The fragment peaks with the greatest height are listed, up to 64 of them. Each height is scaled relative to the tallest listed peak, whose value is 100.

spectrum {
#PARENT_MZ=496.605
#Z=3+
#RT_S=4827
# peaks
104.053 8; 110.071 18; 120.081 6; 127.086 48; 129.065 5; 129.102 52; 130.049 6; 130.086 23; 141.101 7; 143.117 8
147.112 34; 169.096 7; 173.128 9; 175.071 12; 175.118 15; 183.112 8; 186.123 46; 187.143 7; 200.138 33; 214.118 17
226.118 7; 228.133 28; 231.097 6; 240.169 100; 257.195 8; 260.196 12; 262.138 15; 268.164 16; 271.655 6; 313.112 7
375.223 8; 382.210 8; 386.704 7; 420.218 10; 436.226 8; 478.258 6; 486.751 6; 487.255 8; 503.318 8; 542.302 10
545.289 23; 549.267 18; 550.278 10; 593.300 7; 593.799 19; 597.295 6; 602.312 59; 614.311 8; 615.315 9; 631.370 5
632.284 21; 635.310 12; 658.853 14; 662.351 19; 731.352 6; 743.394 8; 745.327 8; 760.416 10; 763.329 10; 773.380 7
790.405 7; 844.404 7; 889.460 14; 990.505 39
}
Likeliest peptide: [Carbamyl]-KLNVTEQEKIDK
Certainty: 99%
Elemental formula: C63H110N18O23
Explained intensity: 41%
From protein: Alpha-enolase (ENO1, P06733)
Residues: 81-92
Species: Homo sapiens
Precursor neutral mass: 1486.793 Da
Order taken from the database: Q7-E8
Peak assignments: 147.112 y1; 262.138 y2; 375.223 y3; 503.318 y4; 760.416 y6; 889.460 y7; 990.505 y8; 545.289 y9 2+; 602.312 y10 2+; 658.853 y11 2+; 129.102 y1-H2O; 130.086 y1-NH3; 743.394 y6-NH3; 436.226 y7-H2O 2+; 486.751 y8-H2O 2+; 593.300 y10-H2O 2+; 593.799 y10-NH3 2+; 268.164 b2-NH3; 382.210 b3-NH3; 420.218 b7-NH3 2+; 662.351 b11-H2O 2+; 257.195 a2

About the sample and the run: Organism of origin: Homo sapiens. The sample: material: glioblastoma cell line cells. MS/MS fragmentation: HCD.